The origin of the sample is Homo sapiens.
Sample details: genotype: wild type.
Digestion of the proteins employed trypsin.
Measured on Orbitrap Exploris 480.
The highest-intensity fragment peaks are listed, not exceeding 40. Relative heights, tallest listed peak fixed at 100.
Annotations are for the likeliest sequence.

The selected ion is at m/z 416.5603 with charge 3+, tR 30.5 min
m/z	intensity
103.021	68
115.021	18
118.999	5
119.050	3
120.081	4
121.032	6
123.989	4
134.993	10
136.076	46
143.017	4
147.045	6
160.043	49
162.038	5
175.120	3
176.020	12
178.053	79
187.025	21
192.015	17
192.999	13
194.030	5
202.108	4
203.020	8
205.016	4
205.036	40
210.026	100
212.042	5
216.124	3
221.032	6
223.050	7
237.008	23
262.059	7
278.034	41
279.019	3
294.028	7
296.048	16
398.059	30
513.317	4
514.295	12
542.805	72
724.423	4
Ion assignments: y1 +R = 175.120, y4 +PQL = 513.317, y9^2 = 514.295, y10^2 +G = 542.805, imm. F = 120.081, imm. Y = 136.076
Call: YGFRGPGPQLR (high)
Theoretical neutral mass: 1246.6571 Da
Precursor error: +1.6 ppm
Share of listed intensity explained: 18%
Backbone bonds with an ion: 4 of 10
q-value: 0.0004
Source protein: Chromogranin-A (CHGA, P10645)
Taxon: Homo sapiens
Neutral mass: 1246.659 Da